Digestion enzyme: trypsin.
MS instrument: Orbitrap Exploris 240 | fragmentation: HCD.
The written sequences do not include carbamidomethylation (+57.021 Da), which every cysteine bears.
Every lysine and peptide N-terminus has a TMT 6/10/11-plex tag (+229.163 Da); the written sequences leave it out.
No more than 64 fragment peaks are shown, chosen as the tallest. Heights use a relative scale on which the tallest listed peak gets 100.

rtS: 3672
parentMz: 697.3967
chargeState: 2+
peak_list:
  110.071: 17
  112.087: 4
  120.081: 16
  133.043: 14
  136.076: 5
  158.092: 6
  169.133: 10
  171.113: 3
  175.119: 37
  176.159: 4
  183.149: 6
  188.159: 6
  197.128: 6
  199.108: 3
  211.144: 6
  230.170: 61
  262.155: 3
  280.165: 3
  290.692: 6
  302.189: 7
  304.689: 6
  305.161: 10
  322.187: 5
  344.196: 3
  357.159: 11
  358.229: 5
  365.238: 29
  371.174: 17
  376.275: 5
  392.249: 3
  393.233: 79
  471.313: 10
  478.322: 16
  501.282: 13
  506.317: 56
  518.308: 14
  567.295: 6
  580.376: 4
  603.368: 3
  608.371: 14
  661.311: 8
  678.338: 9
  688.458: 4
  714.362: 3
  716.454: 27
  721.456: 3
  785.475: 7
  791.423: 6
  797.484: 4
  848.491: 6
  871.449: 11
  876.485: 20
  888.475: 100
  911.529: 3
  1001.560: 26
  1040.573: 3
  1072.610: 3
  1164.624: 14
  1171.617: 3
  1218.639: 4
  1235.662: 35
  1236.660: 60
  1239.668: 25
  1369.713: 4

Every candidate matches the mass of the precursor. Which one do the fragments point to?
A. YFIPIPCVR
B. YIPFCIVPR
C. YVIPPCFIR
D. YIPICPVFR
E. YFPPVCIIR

D
Number of matched b and y ions: 4 for A, 8 for B, 4 for C, 14 for D and 4 for E.

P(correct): 0.99
Fragment assignments:
ion	m/z
immonium R-NH3	112.09
immonium F	120.08
immonium C(cam)	133.04
immonium Y	136.08
y1-NH3	158.09
internal-PV-CO	169.13
y1	175.12
internal-IP-CO	183.15
internal-PV	197.13
internal-IP	211.14
whole tag	230.17
y2-NH3	305.16
y2	322.19
internal-PVF	344.20
internal-CPV	357.16
a1	365.24
internal-PIC	371.17
b1	393.23
a2	478.32
y8^2	501.28
b2	506.32
y4	518.31
internal-PICPV	567.30
b3	603.37
y5-NH3	661.31
y5	678.34
a4	688.46
internal-PICPVF	714.36
b4	716.45
y6	791.42
a5	848.49
y7-NH3	871.45
b5	876.49
y7	888.48
y8	1001.56
b7	1072.61
Probably co-isolated: QLHIPTMENGPELILR/3 at m/z 697.39, with b2 471.31, b3 608.37, b4 721.46, y7 797.48, y8 911.53, y9 1040.57, y10 1171.62, y12 1369.71